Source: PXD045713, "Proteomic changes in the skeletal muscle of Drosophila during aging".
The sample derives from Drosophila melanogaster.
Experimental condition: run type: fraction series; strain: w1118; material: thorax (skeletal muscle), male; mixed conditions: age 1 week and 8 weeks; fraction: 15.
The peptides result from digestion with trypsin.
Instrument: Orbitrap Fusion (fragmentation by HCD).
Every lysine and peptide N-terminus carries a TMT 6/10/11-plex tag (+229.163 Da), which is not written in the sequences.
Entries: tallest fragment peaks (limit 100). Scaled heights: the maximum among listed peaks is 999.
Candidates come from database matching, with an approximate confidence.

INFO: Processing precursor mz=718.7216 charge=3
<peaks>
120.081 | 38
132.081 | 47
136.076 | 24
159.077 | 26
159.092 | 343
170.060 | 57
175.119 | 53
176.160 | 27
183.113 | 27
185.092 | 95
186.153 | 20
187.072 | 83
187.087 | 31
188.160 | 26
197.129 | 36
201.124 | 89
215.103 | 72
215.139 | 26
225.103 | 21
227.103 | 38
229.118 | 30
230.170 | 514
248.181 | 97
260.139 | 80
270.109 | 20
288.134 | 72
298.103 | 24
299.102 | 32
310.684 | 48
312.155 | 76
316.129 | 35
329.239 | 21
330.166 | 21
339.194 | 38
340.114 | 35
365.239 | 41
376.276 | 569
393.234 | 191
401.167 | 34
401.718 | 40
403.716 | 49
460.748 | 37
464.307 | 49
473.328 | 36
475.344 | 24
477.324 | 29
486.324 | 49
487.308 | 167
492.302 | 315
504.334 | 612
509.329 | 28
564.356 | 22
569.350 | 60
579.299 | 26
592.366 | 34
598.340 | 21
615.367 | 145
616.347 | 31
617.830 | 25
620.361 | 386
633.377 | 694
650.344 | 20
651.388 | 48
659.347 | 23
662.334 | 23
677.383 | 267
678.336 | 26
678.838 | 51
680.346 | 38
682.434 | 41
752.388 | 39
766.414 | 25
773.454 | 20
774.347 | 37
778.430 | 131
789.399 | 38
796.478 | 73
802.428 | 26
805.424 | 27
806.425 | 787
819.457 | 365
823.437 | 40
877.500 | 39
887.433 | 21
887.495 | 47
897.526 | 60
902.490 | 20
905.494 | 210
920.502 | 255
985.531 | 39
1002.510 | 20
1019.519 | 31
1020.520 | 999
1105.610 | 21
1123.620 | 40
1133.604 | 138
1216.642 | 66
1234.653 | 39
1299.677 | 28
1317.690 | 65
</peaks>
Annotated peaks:
- y1 +K, 376.276
- y2 +Q, 504.334
- y3 +E, 633.377
- y4 +W, 819.457
- y5 +T, 920.502
- b1 +Y, 393.234
- b2 +V, 492.302
- b3 +Q, 620.361
- b4 +G, 677.383
- b5 +E, 806.425
- b6 +V, 905.494
- b7 +D, 1020.520
- b8 +L, 1133.604
- b9 +T, 1234.653
- y2-H2O, 486.324
- y2-NH3, 487.308
- y3-H2O, 615.367
- y3-NH3, 616.347
- y4-NH3, 802.428
- y4-NH3++, 401.718
- y5-H2O, 902.490
- b5-NH3, 789.399
- b7-H2O, 1002.510
- b9-H2O, 1216.642
- b10-H2O, 1317.690
- a1, 365.239
- a2, 464.307
- a3, 592.366
- a5, 778.430
- a6, 877.500
- a8, 1105.610
- int(GE-CO), 159.077
- int(GE), 187.072
- int(LT-H2O), 197.129
- int(EV-CO), 201.124
- int(VD), 215.103
- int(LT), 215.139
- int(EV), 229.118
- int(TW-CO), 260.139
- int(TW), 288.134
- int(DLT-H2O), 312.155
- int(WE), 316.129
- int(DLT), 330.166
- int(GEVD), 401.167
- immonium Y, 136.076
- immonium W, 159.092
- intact tag, 230.170
Suggested sequence: YVQGEVDLTTWEQK
Match confidence: very strong, 99%
Alternative assignments: none in contention
PTMs: only the fixed ones; Formula: C92[13C]8H154N20[15N]2O30; Monoisotopic mass: 2153.1410 Da; Backbone bonds with an ion: 13 of 13; Order not fixed by the main ion series: none